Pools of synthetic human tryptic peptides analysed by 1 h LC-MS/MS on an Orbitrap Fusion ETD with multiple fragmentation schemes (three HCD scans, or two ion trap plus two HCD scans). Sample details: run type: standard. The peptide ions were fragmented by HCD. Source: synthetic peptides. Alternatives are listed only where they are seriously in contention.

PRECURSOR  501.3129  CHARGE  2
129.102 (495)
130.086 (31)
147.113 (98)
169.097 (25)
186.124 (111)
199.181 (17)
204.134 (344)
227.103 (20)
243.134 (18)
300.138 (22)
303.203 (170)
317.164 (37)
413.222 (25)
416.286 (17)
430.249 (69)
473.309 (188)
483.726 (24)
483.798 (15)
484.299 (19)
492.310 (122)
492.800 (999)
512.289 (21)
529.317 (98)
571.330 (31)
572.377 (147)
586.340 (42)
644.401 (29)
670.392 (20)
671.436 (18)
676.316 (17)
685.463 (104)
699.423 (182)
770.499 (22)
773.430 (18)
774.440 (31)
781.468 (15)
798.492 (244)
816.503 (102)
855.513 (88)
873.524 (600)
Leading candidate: KGMLVGIVGK
Estimated probability: 99%
Competing matches: nothing close
Chemical formula: C45H84N12O11S
Calculated mass: 1000.6103 Da
Precursor mass error: +0.9 ppm
Bonds covered: 9 of 9
Peak labels: 147.113 [y1], 204.134 [y2], 303.203 [y3], 416.286 [y4], 473.309 [y5], 572.377 [y6], 685.463 [y7], 816.503 [y8], 873.524 [y9], 186.124 [b2], 317.164 [b3], 430.249 [b4], 529.317 [b5], 586.340 [b6], 699.423 [b7], 798.492 [b8], 855.513 [b9], 129.102 [y1-H2O], 130.086 [y1-NH3], 169.097 [b2-NH3], 300.138 [b3-NH3], 413.222 [b4-NH3], 512.289 [b5-NH3], 781.468 [b8-NH3], 770.499 [a8], 492.310 [parent-H2O(2+)], 492.800 [parent-NH3(2+)]